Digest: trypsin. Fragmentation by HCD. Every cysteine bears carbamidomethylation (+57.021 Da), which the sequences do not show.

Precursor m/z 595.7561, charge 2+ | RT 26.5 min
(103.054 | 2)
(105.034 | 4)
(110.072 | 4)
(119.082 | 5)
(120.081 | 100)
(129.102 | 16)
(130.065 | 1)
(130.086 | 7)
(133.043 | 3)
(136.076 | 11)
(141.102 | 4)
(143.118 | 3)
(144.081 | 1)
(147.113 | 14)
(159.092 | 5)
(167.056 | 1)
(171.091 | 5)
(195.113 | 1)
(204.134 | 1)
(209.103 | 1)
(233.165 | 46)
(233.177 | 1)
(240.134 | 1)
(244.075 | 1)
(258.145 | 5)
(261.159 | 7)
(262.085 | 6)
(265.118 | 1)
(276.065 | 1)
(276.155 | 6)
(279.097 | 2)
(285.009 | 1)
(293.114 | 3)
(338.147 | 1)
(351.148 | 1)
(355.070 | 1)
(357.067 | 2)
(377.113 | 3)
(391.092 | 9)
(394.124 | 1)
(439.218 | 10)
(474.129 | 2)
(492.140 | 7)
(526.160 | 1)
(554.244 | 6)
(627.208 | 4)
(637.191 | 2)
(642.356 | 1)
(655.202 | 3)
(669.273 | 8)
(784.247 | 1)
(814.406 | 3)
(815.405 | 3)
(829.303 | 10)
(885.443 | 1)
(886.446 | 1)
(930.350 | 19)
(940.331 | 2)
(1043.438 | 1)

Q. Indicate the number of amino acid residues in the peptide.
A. A total of 9 residues.

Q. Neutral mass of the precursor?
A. Subtract 1.00728 from the m/z and multiply the result by 2: 1189.498 Da.

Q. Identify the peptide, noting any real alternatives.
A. FLTCDDYEK
Confidence: 99%

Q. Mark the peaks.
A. 120.081 is immonium F | 233.165 is a2 | 930.350 is y7 | 129.102 is y1-H2O | 147.113 is y1 | 136.076 is immonium Y | 439.218 is y3 | 829.303 is y6 | 391.092 is int CDD | 669.273 is y5 | 130.086 is y1-NH3 | 492.140 is int TCDD | 261.159 is b2 | 276.155 is y2 | 554.244 is y4 | 262.085 is int TC | 258.145 is y2-H2O | 377.113 is int TCD | 133.043 is immonium C(cam) | 293.114 is int YE | 279.097 is int DY | 276.065 is int CD | 244.075 is int TC-H2O | 394.124 is int DDY | 265.118 is int YE-CO | 1043.438 is y8

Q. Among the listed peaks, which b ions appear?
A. b2.

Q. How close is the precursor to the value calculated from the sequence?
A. Calc. m/z 595.7553, error +1.3 ppm.